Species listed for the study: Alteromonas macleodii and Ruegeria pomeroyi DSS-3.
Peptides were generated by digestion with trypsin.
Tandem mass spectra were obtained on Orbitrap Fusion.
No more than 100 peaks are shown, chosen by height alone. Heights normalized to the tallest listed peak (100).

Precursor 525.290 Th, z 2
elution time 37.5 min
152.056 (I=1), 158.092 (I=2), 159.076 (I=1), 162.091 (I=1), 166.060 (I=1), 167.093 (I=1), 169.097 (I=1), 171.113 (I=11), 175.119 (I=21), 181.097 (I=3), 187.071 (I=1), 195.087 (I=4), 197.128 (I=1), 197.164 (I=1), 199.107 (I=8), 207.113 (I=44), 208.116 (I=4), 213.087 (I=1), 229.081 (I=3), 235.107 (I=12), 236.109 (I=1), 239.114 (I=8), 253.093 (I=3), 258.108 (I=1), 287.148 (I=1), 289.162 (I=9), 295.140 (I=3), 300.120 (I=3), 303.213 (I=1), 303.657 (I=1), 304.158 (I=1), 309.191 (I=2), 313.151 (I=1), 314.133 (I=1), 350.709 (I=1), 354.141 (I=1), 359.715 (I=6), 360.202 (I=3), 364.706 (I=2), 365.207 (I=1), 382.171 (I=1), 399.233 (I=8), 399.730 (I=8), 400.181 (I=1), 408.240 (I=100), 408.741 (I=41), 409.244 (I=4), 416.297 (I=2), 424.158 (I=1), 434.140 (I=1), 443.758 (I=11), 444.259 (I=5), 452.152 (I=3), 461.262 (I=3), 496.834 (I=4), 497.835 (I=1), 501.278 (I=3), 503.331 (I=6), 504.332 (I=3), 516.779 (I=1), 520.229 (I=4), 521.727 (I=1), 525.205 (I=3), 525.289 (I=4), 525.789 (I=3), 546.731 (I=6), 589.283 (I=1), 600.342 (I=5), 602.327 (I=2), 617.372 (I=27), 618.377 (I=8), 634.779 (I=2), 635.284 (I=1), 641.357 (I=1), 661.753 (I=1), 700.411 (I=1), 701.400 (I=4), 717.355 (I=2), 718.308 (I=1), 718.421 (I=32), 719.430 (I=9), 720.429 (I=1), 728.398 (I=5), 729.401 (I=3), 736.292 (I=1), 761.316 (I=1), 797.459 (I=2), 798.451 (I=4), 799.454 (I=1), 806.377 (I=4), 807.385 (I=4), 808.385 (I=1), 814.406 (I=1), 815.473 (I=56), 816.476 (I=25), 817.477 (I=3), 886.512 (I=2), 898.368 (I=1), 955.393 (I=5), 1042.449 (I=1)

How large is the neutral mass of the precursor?
(m/z − 1.00728) × 2 = 1048.565 Da.

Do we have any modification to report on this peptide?
No modifications to list.

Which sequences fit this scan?
1. YAPTNSLKR - high, 99%

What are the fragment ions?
{"158.092": "y1-NH3", "169.097": "int. AP", "171.113": "int. PT-CO", "175.119": "y1", "181.097": "int. PT-H2O", "199.107": "int. PT", "207.113": "a2", "208.116": "a2 iso1", "235.107": "b2", "236.109": "b2 iso1", "295.140": "int. PTN-H2O", "303.213": "y2", "309.191": "y5 2+", "313.151": "int. PTN", "350.709": "y6-H2O 2+", "359.715": "y6 2+", "399.233": "y7-H2O 2+", "399.730": "y7-NH3 2+", "400.181": "int. PTNS", "408.240": "y7 2+", "408.741": "y7 2+ iso1", "409.244": "y7 2+ iso2", "416.297": "y3", "443.758": "y8 2+", "444.259": "y8 2+ iso1", "503.331": "y4", "504.332": "y4 iso1", "516.779": "parent-NH3 2+", "525.289": "parent 2+", "525.789": "parent 2+ iso1", "600.342": "y5-NH3", "617.372": "y5", "618.377": "y5 iso1", "641.357": "int. PTNSLK", "700.411": "y6-H2O", "701.400": "y6-NH3", "718.421": "y6", "719.430": "y6 iso1", "720.429": "y6 iso2", "797.459": "y7-H2O", "798.451": "y7-NH3", "799.454": "y7-NH3 iso1", "815.473": "y7", "816.476": "y7 iso1", "817.477": "y7 iso2", "886.512": "y8"}
Another precursor seems to contribute: DAHTDRSTASHVPDTPQTR, charge 4, m/z 523.75; its peaks: b2 187.071, y4 501.278, y5 602.327, y6 717.355, y7 814.406, b10 1042.449